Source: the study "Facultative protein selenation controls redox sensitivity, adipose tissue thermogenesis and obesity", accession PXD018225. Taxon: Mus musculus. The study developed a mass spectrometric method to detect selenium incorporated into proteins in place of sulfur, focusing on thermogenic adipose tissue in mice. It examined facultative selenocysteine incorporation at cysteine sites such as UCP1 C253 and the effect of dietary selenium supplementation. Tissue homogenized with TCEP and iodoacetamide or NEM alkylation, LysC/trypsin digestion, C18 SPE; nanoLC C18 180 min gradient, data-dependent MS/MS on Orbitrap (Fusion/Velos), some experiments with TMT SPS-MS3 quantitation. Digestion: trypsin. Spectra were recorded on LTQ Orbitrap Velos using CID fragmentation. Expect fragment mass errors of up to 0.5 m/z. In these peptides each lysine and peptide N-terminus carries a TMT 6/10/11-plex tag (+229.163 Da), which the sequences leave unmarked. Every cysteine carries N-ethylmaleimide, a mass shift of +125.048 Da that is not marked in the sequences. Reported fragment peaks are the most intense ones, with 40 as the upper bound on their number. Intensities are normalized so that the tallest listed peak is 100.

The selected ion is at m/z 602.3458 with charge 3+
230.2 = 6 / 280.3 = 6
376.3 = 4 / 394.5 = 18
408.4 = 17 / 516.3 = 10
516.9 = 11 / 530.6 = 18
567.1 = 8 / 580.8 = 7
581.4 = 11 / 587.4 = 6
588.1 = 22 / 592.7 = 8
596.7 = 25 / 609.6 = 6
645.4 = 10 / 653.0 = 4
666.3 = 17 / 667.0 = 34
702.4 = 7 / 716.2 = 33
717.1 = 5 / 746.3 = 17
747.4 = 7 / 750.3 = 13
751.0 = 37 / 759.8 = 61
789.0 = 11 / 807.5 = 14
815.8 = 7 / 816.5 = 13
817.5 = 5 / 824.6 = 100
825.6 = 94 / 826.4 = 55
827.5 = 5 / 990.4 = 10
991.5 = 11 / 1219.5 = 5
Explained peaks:
588.1,y5
645.4,y6 +G
746.3,y7 +T
990.4,y9 +PF
587.4,b1 +K
408.4,b2(2+) +C
530.6,b4(2+) +PF
580.8,b5(2+) +T
666.3,b7(2+) +GN
716.2,b8(2+) +V
759.8,b9(2+) +S
815.8,b10(2+) +I
750.3,b9-H2O(2+)
747.4,y7 M+1
First choice: KCPFTGNVSIR (prob. 99%)
Molecular formula: C75[13C]8H135N19[15N]2O21S | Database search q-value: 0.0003